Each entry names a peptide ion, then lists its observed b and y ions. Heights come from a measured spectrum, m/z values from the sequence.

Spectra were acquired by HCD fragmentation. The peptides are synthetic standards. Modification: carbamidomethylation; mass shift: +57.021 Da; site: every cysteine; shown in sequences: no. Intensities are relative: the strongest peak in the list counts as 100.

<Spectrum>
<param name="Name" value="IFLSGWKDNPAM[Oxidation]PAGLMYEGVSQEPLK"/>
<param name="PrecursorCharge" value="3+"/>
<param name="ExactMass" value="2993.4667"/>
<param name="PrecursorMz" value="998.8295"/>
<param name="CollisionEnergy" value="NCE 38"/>
<mz_array>357.250 261.160 701.383 147.113 857.473 1061.542 260.197 1149.579 986.515 801.393 486.292 704.377 614.351 1229.631 947.499 374.244 800.451</mz_array>
<intensity_array>100 63 42 36 30 25 21 18 16 10 9 9 8 7 6 5 5</intensity_array>
<label>"y3" "b2" "y6" "y1" "y8" "b9" "y2" "y10" "y9" "b15++" "y4" "b6" "y5" "b11" "b8" "b3" "y7"</label>
</Spectrum>

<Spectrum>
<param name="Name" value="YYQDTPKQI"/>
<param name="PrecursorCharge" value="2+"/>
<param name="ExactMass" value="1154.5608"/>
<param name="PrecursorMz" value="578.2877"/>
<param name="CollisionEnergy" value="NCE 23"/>
<mz_array>829.441 327.134 701.383 485.308 415.224 1024.473 671.267 512.740 455.193 586.356 896.415 992.505 132.102 496.756 260.160 388.255 768.320 448.711</mz_array>
<intensity_array>100 65 63 58 32 32 30 28 26 25 20 18 18 16 13 6 2 1</intensity_array>
<label>"y7" "b2" "y6" "y4" "y7++" "b8" "b5" "b8++" "b3" "y5" "b7" "y8" "y1" "y8++" "y2" "y3" "b6" "b7++"</label>
</Spectrum>

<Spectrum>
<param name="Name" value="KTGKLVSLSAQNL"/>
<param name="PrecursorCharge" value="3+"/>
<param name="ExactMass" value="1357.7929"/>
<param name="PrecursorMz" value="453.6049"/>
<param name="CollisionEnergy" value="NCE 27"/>
<mz_array>132.102 615.856 493.306 246.145 557.335 457.787 985.604 627.419 914.567 714.451 528.350 827.535 614.356 314.213 414.271 415.266 287.171</mz_array>
<intensity_array>100 91 73 58 50 35 34 24 21 17 17 16 15 12 10 7 7</intensity_array>
<label>"y1" "y12++" "b10++" "y2" "b11++" "b9++" "b10" "b6" "b9" "b7" "b5" "b8" "b12++" "b6++" "b8++" "b4" "b3"</label>
</Spectrum>

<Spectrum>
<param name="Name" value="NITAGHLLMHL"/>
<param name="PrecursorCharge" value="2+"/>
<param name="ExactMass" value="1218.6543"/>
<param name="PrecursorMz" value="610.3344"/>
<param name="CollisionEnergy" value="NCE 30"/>
<mz_array>992.535 496.771 228.134 820.450 820.468 269.161 891.487 951.508 132.102 553.313 400.201 329.182</mz_array>
<intensity_array>100 66 55 44 44 40 36 22 15 15 14 13</intensity_array>
<label>"y9" "y9++" "b2" "y7" "b8" "y2" "y8" "b9" "y1" "y10++" "y3" "b3"</label>
</Spectrum>

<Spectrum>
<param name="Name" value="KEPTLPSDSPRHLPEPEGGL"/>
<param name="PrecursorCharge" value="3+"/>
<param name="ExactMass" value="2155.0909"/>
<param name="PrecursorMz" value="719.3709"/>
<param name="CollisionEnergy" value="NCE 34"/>
<mz_array>472.240 132.102 794.392 698.336 258.145 189.123 842.936 729.889 1201.632 601.320 569.329 949.984 850.934 246.145 891.463 673.347 375.187 1587.776 901.458 644.836 1288.664 868.441 377.211 811.420 478.240 1014.505 456.245 955.984 1104.580 355.198</mz_array>
<intensity_array>100 32 32 26 26 22 18 16 16 14 13 13 9 9 8 7 7 5 5 5 4 4 4 3 3 2 2 2 2 1</intensity_array>
<label>"y5" "y1" "y15++" "y7" "b2" "y2" "b15++" "b13++" "y11" "y11++" "b5" "y18++" "y16++" "y3" "b16++" "b12++" "y4" "y15" "y17++" "y12++" "y12" "b8" "b7++" "y8" "b9++" "y19++" "b4" "b17++" "y10" "b3"</label>
</Spectrum>

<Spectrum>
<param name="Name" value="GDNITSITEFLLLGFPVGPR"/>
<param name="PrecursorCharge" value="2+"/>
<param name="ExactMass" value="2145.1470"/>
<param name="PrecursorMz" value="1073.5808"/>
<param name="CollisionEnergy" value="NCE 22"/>
<mz_array>729.404 525.314 1445.815 842.488 955.572 1045.070 672.383 1344.767 1558.899 1215.725 175.119 329.193 1746.979</mz_array>
<intensity_array>100 56 45 43 35 34 30 19 17 15 14 11 10</intensity_array>
<label>"y7" "y5" "y13" "y8" "y9" "y19++" "y6" "y12" "y14" "y11" "y1" "y3" "y16"</label>
</Spectrum>

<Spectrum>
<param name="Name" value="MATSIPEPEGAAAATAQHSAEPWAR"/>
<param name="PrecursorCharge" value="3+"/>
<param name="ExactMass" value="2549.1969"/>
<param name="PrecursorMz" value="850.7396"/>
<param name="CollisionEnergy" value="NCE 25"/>
<mz_array>1023.985 910.937 911.425 504.249 391.165 304.133 529.288 203.085 1080.527 1081.517 975.459 816.400 953.459 1124.043 797.890 1253.602 1395.676 1324.639 175.119 1174.567 1152.554 658.331 1466.714 729.368 730.344 698.342 733.860 1594.772 246.156 862.411 769.379 627.305 1210.085 576.781 662.823 1820.867 432.235 1537.751 601.301</mz_array>
<intensity_array>100 22 19 9 7 5 5 4 2 2 2 2 2 1 1 1 1 1 1 1 1 1 1 1 1 1 1 1 1 1 1 1 1 1 1 1 1 1 1</intensity_array>
<label>"y20++" "y18++" "b19++" "b5" "b4" "b3" "y4" "b2" "y21++" "y9" "y19++" "y7" "y8" "y22++" "y16++" "y11" "y13" "y12" "y1" "y23++" "y10" "y5" "y14" "y6" "b7" "y13++" "y14++" "y16" "y2" "y17++" "y15++" "y11++" "y24++" "y10++" "y12++" "y18" "y3" "y15" "b6"</label>
</Spectrum>

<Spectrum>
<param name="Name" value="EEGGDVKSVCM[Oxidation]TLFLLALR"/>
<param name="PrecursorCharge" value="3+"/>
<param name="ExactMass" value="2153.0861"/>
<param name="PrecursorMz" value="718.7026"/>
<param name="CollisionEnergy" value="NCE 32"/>
<mz_array>732.477 585.408 472.324 946.608 948.508 845.561 259.092 359.240 175.119 784.439 833.973 1439.775 288.203 1253.674</mz_array>
<intensity_array>100 39 32 24 24 23 16 16 14 8 7 7 7 6</intensity_array>
<label>"y6" "y5" "y4" "y8" "y17++" "y7" "b2" "y3" "y1" "y13++" "y14++" "y12" "y2" "y10"</label>
</Spectrum>

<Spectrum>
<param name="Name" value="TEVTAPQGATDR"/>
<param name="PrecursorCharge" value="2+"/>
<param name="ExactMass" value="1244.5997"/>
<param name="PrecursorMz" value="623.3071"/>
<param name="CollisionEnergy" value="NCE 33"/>
<mz_array>744.363 231.098 916.448 1015.517 815.401 372.685 175.119 330.166 519.252 431.214 599.304 647.311 408.204 502.251 391.194 462.231</mz_array>
<intensity_array>100 61 46 23 23 18 14 11 8 6 4 3 3 3 2 2</intensity_array>
<label>"y7" "b2" "y9" "y10" "y8" "y7++" "y1" "b3" "y5" "b4" "b6" "y6" "y8++" "b5" "y3" "y4"</label>
</Spectrum>

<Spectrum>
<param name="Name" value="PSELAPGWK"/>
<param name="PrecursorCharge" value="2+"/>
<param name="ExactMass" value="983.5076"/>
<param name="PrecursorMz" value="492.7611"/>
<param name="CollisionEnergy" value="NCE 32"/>
<mz_array>487.266 887.462 800.430 558.303 185.092 671.388 314.135 333.192 147.113 427.219 498.256 390.214 652.330 838.409 244.137 595.309</mz_array>
<intensity_array>100 62 23 23 18 15 15 9 8 7 6 5 3 1 1 1</intensity_array>
<label>"y4" "y8" "y7" "y5" "b2" "y6" "b3" "y2" "y1" "b4" "b5" "y3" "b7" "b8" "y4++" "b6"</label>
</Spectrum>

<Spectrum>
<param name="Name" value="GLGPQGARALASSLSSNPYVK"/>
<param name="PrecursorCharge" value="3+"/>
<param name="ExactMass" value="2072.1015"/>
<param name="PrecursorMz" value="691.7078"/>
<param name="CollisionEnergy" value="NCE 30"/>
<mz_array>794.404 952.005 810.939 506.297 907.488 707.372 994.520 923.495 1081.552 171.113 874.968 147.113 992.564 620.340 921.526 1152.589 461.267 246.181 1166.628 228.134 496.785 782.428 1079.596 808.442 404.725 746.910 581.304 640.359 454.248 369.206 409.245</mz_array>
<intensity_array>100 44 35 34 29 28 19 18 17 17 15 11 11 11 9 9 8 8 7 6 6 6 5 3 2 2 2 2 2 2 1</intensity_array>
<label>"y7" "y19++" "y16++" "y4" "y8" "y6" "y9" "y18++" "y10" "b2" "y17++" "y1" "b11" "y5" "b10" "y11" "b10++" "y2" "b13" "b3" "b11++" "y15++" "b12" "b9" "b9++" "y14++" "b7" "b14++" "y8++" "b8++" "y3"</label>
</Spectrum>

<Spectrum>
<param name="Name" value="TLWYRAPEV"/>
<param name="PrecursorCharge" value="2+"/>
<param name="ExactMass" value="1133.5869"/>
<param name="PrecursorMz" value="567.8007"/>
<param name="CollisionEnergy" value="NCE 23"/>
<mz_array>920.462 460.735 215.139 734.383 791.420 401.218 571.320 344.182 1017.515 720.383 509.261 118.086 415.219 517.277 444.740</mz_array>
<intensity_array>100 41 36 33 9 8 8 7 6 4 4 3 3 3 2</intensity_array>
<label>"y7" "y7++" "b2" "y6" "b6" "b3" "y5" "y3" "b8" "b5" "b8++" "y1" "y4" "y8++" "b7++"</label>
</Spectrum>

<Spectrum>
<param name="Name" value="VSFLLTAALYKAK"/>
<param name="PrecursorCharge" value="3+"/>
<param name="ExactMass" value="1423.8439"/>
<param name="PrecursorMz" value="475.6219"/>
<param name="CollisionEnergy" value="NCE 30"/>
<mz_array>865.514 764.466 978.598 693.429 489.803 509.308 187.108 663.395 622.392 147.113 546.345 346.245 619.879 433.261 1091.682 218.150 447.260 311.700 382.737</mz_array>
<intensity_array>100 58 55 42 41 38 35 34 32 30 24 20 19 14 12 12 8 7 7</intensity_array>
<label>"y8" "y7" "y9" "y6" "y9++" "y4" "b2" "y12++" "y5" "y1" "y10++" "y3" "y11++" "y8++" "y10" "y2" "b4" "y5++" "y7++"</label>
</Spectrum>